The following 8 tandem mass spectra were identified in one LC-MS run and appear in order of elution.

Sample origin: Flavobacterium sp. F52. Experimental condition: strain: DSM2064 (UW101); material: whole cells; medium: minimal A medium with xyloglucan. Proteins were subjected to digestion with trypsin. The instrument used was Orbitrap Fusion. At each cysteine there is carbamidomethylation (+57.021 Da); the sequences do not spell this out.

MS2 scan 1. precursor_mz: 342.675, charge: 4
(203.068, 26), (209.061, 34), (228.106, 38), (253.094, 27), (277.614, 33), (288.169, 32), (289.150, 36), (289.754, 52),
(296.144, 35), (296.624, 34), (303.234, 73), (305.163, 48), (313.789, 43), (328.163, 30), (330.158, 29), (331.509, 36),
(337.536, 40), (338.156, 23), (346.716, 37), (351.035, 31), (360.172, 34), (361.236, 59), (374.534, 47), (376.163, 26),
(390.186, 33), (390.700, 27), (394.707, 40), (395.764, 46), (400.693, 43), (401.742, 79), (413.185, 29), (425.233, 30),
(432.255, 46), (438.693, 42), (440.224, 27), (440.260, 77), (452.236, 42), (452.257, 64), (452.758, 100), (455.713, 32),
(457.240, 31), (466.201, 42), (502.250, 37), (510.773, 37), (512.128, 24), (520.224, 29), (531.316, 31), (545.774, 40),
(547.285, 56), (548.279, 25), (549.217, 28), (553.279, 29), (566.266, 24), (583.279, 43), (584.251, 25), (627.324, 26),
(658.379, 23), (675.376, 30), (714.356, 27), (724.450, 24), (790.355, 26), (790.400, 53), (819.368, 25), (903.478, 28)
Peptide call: VYSDLDKDEKR
Certainty: highly likely
Order taken from the database: V1-Y2, S3-D4, E9-R11
Annotated peaks: 452.257 y7++, 547.285 y4, 790.400 y6, 432.255 y3, 675.376 y5, 553.279 y9++, 903.478 y7

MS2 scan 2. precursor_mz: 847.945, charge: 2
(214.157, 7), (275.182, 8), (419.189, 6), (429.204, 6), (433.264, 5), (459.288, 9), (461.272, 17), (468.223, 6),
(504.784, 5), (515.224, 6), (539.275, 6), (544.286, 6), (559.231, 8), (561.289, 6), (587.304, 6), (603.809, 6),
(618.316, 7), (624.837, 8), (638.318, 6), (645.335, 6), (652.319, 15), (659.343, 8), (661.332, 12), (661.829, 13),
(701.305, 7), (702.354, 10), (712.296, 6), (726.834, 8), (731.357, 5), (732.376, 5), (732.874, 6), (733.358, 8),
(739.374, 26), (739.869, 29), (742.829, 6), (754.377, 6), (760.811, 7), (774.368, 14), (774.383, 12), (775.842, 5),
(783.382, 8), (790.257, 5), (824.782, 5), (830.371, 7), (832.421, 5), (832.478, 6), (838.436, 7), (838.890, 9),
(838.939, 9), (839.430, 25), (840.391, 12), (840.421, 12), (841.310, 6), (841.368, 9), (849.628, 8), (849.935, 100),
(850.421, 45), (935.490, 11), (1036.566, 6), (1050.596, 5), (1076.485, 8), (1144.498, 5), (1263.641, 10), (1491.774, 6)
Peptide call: IYRPEIYNANSVAGK
Certainty: highly likely
Order taken from the database: I1-R3, P4-E5, I6-Y7, N8-N10, V12-A13, G14-K15
Annotated peaks: 839.430 precursor-NH3++, 461.272 y5, 652.319 b11-H2O++, 661.829 b11++ isotope, 661.332 b11++, 935.490 b7, 702.354 b12-NH3++, 838.939 precursor-H2O++, 659.343 b5, 1491.774 b13, 433.264 b3

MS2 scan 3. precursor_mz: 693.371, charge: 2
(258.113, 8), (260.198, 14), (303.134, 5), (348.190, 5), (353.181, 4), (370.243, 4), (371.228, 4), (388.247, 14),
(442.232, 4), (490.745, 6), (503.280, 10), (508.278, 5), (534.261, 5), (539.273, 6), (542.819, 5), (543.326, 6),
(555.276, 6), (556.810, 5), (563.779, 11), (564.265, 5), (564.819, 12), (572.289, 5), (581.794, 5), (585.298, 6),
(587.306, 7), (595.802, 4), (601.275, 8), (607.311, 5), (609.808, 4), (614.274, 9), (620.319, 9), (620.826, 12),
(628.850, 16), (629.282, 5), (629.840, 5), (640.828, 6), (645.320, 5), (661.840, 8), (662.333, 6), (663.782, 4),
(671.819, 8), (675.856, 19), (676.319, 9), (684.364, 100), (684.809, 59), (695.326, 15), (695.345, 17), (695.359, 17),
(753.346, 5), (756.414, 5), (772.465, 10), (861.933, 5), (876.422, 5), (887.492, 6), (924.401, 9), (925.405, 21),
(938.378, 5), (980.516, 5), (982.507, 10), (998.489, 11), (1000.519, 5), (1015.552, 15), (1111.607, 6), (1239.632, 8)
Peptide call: EQIQDRLDQLK
Certainty: almost certain
Order taken from the database: R6-L7
Annotated peaks: 684.364 precursor-H2O++, 628.850 y10++, 1015.552 y8, 260.198 y2, 564.819 y9++, 620.826 b10++ isotope, 563.779 b9++, 998.489 b8, 772.465 y6, 503.280 y4, 614.274 b5, 620.319 b10++, 1239.632 b10, 887.492 y7, 490.745 b8-H2O++, 1111.607 y9-NH3, 753.346 b6-NH3, 508.278 y8++, 371.228 y3-NH3, 370.243 y3-H2O, 353.181 b3-H2O, 442.232 b7++

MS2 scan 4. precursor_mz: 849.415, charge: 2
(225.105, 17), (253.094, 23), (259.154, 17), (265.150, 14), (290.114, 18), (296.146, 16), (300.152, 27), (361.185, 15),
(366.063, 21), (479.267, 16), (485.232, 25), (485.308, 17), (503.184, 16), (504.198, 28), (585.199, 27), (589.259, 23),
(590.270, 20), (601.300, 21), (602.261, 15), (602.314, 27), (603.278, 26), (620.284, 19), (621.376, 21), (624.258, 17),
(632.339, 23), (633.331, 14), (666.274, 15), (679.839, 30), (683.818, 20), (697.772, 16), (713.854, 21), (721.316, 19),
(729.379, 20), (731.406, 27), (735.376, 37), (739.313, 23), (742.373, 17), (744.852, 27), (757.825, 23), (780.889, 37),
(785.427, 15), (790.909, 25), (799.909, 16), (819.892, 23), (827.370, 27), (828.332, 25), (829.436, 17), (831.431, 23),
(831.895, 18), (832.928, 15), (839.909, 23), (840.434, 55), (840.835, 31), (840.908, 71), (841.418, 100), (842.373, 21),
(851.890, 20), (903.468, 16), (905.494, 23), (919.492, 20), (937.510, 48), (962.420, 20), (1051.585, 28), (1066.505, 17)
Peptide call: HSYDVHDLVNETLR
Certainty: highly likely
Order taken from the database: S2-D4, D7-L8, N10-R14
Annotated peaks: 841.418 precursor-NH3++ isotope, 840.908 precursor-NH3++, 780.889 y13++, 731.406 y6, 632.339 y5, 739.313 b6, 721.316 b6-H2O, 1066.505 b9, 503.184 b4, 602.261 b5

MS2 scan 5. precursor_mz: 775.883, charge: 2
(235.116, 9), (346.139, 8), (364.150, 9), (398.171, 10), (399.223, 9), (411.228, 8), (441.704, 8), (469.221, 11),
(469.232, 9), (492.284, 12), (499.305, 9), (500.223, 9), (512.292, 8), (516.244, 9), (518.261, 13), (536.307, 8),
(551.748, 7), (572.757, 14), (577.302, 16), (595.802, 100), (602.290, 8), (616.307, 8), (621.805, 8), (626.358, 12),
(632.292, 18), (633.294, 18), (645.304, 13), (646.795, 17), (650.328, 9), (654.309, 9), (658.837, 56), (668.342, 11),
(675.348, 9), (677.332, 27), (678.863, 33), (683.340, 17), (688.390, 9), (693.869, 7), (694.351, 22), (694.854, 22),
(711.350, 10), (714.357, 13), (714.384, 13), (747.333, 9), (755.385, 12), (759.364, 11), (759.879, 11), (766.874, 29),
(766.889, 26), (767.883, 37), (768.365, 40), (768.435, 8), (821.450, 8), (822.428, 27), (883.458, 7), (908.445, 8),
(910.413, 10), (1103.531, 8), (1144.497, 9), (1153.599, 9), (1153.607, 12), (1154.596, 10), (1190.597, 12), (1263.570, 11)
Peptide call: YAYANFREEFIK
Certainty: almost certain
Order taken from the database: A4-F6, R7-E8, F10-K12
Annotated peaks: 658.837 y10++, 766.874 precursor-H2O++, 694.351 y11++, 694.854 y11++ isotope, 577.302 y9++, 572.757 b9++, 1154.596 y9 isotope, 398.171 b3, 650.328 y10-NH3++, 1153.599 y9, 1144.497 b9, 536.307 y4, 411.228 y6++, 821.450 y6

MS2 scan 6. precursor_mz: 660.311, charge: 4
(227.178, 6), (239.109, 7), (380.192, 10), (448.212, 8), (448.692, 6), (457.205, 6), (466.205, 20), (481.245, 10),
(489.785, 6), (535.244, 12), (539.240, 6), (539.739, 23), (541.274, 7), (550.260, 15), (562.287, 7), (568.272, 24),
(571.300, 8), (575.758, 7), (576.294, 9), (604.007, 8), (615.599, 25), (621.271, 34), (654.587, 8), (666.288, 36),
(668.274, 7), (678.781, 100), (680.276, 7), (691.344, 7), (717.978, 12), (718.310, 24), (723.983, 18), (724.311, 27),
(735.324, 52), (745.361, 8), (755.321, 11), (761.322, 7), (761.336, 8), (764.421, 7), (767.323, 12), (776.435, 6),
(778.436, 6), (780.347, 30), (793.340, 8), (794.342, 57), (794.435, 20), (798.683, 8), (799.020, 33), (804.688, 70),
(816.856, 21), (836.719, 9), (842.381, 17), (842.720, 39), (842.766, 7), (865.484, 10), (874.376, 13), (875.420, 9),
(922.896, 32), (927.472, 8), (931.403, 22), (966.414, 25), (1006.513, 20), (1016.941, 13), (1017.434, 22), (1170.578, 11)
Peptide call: LILEHTSPDYIDYFHQMSASDR
Certainty: almost certain
Order taken from the database: L3-E4, A19-R22
Annotated peaks: 678.781 y11++, 804.688 y20+++, 794.342 y7, 735.324 y12++, 842.720 y21+++ isotope, 666.288 y6, 621.271 y10++, 922.896 y15++, 724.311 y18+++ isotope, 615.599 y15+++, 966.414 y16++, 539.739 y9++, 1017.434 y17++ isotope, 931.403 y8, 816.856 y13++, 794.435 b7, 466.205 y8++, 1006.513 b9, 723.983 y18+++, 842.381 y21+++, 874.376 y14++, 1016.941 y17++, 767.323 internal PDYIDY, 535.244 y5, 380.192 internal LEH, 576.294 b10-H2O++, 448.212 y4, 227.178 b2, 457.205 y8-H2O++, 776.435 b7-H2O

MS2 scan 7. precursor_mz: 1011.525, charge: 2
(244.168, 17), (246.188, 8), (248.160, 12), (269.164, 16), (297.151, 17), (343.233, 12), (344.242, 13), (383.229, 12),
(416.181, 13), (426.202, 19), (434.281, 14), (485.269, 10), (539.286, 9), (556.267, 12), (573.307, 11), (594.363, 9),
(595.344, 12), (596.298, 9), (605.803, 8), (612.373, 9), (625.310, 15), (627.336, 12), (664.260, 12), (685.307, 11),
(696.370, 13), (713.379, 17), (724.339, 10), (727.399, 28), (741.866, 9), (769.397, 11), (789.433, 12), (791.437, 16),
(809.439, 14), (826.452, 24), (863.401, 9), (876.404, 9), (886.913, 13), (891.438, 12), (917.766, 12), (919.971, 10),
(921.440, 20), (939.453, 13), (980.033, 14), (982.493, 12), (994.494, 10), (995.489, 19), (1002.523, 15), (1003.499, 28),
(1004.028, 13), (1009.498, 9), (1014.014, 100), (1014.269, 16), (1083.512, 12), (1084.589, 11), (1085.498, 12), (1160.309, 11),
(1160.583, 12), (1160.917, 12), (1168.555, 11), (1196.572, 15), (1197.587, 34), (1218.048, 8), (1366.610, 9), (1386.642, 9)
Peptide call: IALNSIDVLYDSM(+15.99)EVVPK
Certainty: highly likely
Order taken from the database: I1-I6, Y10-V15, P17-K18
Annotated peaks: 727.399 b7, 826.452 b8, 244.168 y2, 1002.523 precursor-H2O++, 1196.572 y10, 809.439 b8-NH3, 595.344 b6-NH3, 1083.512 y9, 343.233 y3, 1084.589 b10-H2O, 612.373 b6, 594.363 b6-H2O

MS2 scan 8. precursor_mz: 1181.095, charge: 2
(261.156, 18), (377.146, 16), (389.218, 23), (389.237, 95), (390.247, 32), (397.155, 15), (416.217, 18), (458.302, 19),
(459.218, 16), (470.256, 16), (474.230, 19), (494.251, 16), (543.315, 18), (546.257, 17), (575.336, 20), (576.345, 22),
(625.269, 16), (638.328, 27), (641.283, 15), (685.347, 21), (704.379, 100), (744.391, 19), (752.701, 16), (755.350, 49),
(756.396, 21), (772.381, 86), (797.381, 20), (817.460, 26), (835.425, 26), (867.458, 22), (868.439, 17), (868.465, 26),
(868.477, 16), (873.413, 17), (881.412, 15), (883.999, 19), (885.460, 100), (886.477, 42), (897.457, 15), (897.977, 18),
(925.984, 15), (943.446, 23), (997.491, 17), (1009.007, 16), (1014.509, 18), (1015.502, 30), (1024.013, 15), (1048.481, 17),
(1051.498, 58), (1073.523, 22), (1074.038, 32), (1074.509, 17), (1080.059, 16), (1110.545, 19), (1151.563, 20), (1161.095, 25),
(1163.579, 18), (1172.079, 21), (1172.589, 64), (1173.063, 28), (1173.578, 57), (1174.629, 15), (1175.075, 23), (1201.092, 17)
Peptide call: AASSVENLIEWSQELESVELK
Certainty: highly likely
Order taken from the database: A1-V5, E6-L8, W11-E14, S17-V18, E19-K21
Annotated peaks: 885.460 b9, 704.379 y6, 389.237 y3, 772.381 b8, 1172.589 precursor-NH3++, 755.350 b8-NH3, 817.460 y7, 867.458 b9-H2O, 1172.079 precursor-H2O++, 575.336 y5, 1014.509 b10, 416.217 b5, 997.491 b10-NH3, 868.439 b9-NH3, 470.256 internal ENLI, 641.283 b7-H2O